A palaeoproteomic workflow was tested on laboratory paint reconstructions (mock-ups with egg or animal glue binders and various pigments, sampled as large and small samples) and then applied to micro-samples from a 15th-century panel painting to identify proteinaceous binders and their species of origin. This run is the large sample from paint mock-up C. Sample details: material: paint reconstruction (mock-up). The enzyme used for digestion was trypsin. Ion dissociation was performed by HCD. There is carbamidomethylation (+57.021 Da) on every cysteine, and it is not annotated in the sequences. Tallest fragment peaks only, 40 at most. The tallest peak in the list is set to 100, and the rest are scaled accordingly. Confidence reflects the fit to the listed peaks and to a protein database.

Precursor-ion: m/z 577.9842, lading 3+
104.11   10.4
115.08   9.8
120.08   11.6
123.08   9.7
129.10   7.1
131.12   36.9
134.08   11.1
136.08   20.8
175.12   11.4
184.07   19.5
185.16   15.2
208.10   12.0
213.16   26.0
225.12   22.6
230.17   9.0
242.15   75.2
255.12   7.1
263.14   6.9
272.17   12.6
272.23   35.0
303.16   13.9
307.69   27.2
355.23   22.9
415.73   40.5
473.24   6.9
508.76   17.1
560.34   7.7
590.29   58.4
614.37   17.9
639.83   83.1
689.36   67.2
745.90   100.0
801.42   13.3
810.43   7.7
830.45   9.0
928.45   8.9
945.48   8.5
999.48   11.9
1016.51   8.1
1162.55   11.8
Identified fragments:
175.12 → y1 +R
272.17 → y2 +P
614.37 → y5 +SVR
307.69 → y5^2
830.45 → y7 +TD
415.73 → y7^2
945.48 → y8 +D
473.24 → y8^2
1016.51 → y9 +A
508.76 → y9^2
590.29 → y10^2 +Y
639.83 → y11^2 +V
689.36 → y12^2 +V
745.90 → y13^2 +L
242.15 → b2 +LQ
355.23 → b3 +L
928.45 → y8-17
999.48 → y9-17
1162.55 → y10-17
801.42 → y14-17^2
225.12 → b2-17
185.16 → int LV-28
213.16 → int LV
263.14 → int VY
136.08 → immonium Y
Candidate peptides:
* LQLVVYADTDSVRPR: 0.99
Molecular formula: C76H126N22O24 | Mass error: -0.4 ppm | Explained intensity: 77% | Backbone bonds with an ion: 10 of 14 | Specificity: one end was not made by the enzyme | Residues the ladder does not order: L1-Q2, T9-D10, S11-R13